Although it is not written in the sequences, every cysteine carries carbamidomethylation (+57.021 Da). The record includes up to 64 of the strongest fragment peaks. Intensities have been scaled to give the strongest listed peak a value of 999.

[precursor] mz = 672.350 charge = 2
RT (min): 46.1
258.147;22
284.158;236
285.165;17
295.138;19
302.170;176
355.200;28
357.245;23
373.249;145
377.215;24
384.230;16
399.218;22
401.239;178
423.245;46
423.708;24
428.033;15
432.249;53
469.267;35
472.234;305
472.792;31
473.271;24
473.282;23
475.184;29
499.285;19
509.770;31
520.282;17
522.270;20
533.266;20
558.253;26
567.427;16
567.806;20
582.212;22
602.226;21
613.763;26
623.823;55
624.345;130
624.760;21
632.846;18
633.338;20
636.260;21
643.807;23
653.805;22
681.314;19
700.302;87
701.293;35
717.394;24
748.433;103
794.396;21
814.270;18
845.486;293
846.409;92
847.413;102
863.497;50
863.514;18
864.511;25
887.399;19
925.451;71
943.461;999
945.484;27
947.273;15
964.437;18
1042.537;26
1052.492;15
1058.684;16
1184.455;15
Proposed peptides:
  TSLVPPLS(+79.97)PQPK (0.75)
  another sequence or form (0.25)
Measured neutral mass: 1342.685 Da
Fragment assignments: b3-H2O (284.16), b3 (302.17), y3-NH3 (355.20), b4 (401.24), y8-H3PO4^2 (423.25), y7^2 (423.71), y8^2 (472.23), internal-PPLS(+79.97)PQ (700.30), y7-H3PO4 (748.43), y8-H3PO4 (845.49), y7 (846.41), y8-H2O (925.45), y8 (943.46), y9 (1042.54)

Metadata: Species: Homo sapiens. Peptides were produced with trypsin as the protease. Analysis was carried out on autoflex.